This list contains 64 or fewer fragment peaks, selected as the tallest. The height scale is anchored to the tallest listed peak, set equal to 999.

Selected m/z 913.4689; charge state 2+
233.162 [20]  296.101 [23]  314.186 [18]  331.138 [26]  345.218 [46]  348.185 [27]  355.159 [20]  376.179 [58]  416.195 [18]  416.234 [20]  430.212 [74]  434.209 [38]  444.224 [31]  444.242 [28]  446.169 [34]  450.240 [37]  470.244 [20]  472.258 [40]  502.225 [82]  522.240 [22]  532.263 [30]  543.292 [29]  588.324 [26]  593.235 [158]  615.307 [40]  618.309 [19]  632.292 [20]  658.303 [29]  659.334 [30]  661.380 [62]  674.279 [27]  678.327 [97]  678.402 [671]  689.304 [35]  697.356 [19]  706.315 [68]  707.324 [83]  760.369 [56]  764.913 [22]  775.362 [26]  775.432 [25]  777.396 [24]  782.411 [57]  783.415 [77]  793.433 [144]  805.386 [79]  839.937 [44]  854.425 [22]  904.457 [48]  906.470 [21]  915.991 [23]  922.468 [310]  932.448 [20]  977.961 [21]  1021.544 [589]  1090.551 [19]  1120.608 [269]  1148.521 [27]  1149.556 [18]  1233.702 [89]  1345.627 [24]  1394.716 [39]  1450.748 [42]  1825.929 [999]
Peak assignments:
| m/z | ion |
|---|---|
| 331.138 | int(IGC(+57.02)) |
| 345.218 | y3+ |
| 348.185 | a3+ |
| 376.179 | b3+ |
| 430.212 | int(GC(+57.02)LV) |
| 444.224 | int(IGC(+57.02)L) |
| 446.169 | int(DIGC(+57.02)) |
| 472.258 | int(C(+57.02)LVV) |
| 593.235 | b5+ |
| 661.380 | y6-NH3+ |
| 678.327 | a6+ |
| 678.402 | y6+ |
| 697.356 | y12++ |
| 706.315 | b6+ |
| 775.432 | y7-H2O+ |
| 777.396 | a7+ |
| 782.411 | y14++ |
| 793.433 | y7+ |
| 805.386 | b7+ |
| 839.937 | y15++ |
| 904.457 | b8+ |
| 922.468 | y8+ |
| 1021.544 | y9+ |
| 1120.608 | y10+ |
| 1148.521 | b10+ |
| 1233.702 | y11+ |
| 1450.748 | y13+ |
Suggested sequence: FDIGC(+57.02)LVVEDPVHGIR (confidence 0.99)
Mods: carbamidomethylation on C5
Elemental formula: C81H128N22O24S
Calculated monoisotopic mass: 1824.9193 Da
Error: +2.2 ppm
Share of listed intensity explained: 60%
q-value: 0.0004
Protein's organism: Mus musculus
Neutral mass: 1824.923 Da
Order not shown by the fragments: P11-H13, G14-R16

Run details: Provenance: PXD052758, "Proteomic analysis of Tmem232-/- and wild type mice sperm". Organism of origin: Mus musculus. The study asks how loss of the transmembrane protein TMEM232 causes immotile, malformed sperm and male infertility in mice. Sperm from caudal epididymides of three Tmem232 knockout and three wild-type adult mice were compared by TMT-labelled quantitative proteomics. Experimental condition: material: sperm from caudal epididymis; time: 8 weeks old; multiplexed genotypes: Tmem232 knockout and wild type. Digest: trypsin. The instrument used was timsTOF Pro. Note that fragments of known charge are reported as if singly charged.